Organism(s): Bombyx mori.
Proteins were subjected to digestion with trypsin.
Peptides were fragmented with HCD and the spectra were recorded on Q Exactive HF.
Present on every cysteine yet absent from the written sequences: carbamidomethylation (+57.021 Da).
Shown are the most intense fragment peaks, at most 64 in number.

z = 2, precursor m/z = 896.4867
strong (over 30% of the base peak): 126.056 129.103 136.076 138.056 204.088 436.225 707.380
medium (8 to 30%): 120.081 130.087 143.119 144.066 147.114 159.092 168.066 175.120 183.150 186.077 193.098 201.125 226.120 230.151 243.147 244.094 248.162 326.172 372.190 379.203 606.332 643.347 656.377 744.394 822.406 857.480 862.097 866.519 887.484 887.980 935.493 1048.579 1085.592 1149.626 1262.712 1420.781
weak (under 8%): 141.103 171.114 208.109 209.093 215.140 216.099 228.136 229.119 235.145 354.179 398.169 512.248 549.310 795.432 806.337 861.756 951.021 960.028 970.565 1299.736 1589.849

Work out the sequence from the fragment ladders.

At charge 2+, a precursor m/z of 896.4867 gives a neutral mass of 1790.959 Da.

y series, read from the C-terminus, starting from water plus a proton (19.018):
y1 147.114: +128.096 = K
y2 248.162: +101.048 = T
y3 379.203: +131.041 = M
y4 436.225: +57.022 = G
y5 549.310: +113.085 = L/I
y6 606.332: +57.022 = G
y7 707.380: +101.048 = T
y8 822.406: +115.026 = D
y9 935.493: +113.087 = L/I
y10 1048.579: +113.086 = L/I
y11 1149.626: +101.047 = T
y12 1262.712: +113.086 = L/I
y14 1420.781: +158.069 = a mass that would fit A + S, or G + T
From the last y ion to the intact peptide (MH+): 371.19 = an unread stretch

b ions: N-terminus first, starting mass one proton (1.007):
b2 243.147: +242.140 = a mass that would fit E + L/I, or K + N
b3 372.190: +129.043 = E
b? 643.347: +271.157 = an unread stretch
b? 744.394: +101.047 = T
b? 857.480: +113.086 = L/I
b? 970.565: +113.085 = L/I
b? 1085.592: +115.027 = D

Together the steps give [gap 242.140]E[gap 158.069]LTLLDTGLGMTK, with each open stretch written as its mass. Mass does not tell L from I, so L stands for either.

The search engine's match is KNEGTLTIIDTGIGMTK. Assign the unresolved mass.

242.140 Da is KN, whose residues add up to 242.138.
158.069 Da is GT, whose residues add up to 158.069.
Total: 1790.945 Da calculated, 1790.959 Da from the precursor.

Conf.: high, 99%
Assignments:
ion	m/z
y1+	147.11
y2+	248.16
y3+	379.20
y4+	436.23
y5+	549.31
y6+	606.33
y7+	707.38
y8+	822.41
y9+	935.49
y10+	1048.58
y11+	1149.63
y12+	1262.71
y14+	1420.78
b2+	243.15
b3+	372.19
b6+	643.35
b7+	744.39
b8+	857.48
b9+	970.57
b10+	1085.59
y1-H2O+	129.10
y1-NH3+	130.09
y2-H2O+	230.15
b2-NH3+	226.12
b3-H2O+	354.18
b5-H2O+	512.25
p-H2O++	887.48
p-NH3++	887.98
internal GI-CO	143.12
internal GI	171.11
internal ID-CO	201.13
internal TL	215.14
internal NE-CO	216.10
internal GIG	228.14
internal ID	229.12
internal NE	244.09